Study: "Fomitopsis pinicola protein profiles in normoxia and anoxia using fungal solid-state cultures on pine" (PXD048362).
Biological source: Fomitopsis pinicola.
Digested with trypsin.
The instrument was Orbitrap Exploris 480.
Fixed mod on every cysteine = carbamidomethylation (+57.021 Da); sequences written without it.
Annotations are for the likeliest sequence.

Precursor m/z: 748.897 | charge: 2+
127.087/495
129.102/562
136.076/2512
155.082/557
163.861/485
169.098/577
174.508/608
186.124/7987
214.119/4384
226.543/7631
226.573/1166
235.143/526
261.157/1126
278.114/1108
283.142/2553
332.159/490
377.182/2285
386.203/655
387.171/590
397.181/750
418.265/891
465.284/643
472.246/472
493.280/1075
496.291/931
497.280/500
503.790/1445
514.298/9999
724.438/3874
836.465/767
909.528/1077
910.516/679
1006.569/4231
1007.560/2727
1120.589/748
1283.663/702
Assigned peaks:
261.157 y2 +NK
514.298 y5 +PGV
724.438 y7 +PI
909.528 y9 +GQ
1006.569 y10 +P
503.790 y10++
1283.663 y12 +YN
214.119 b2 +NV
377.182 b3 +Y
129.102 y1-H2O
497.280 y5-NH3
186.124 a2
127.087 int. PG-CO
155.082 int. PG
278.114 int. YN
283.142 int. PGQ
397.181 int. NPGQ
493.280 int. PGQPI
136.076 Imm-Y
Assignment: NVYNPGQPIPGVNK - 99%
Modifications: none; Share of listed intensity explained: 70%; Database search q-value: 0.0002; Observed mass: 1495.779 Da; Residues whose order the peaks leave open: N1-V2, G6-Q7, P8-I9, P10-V12, N13-K14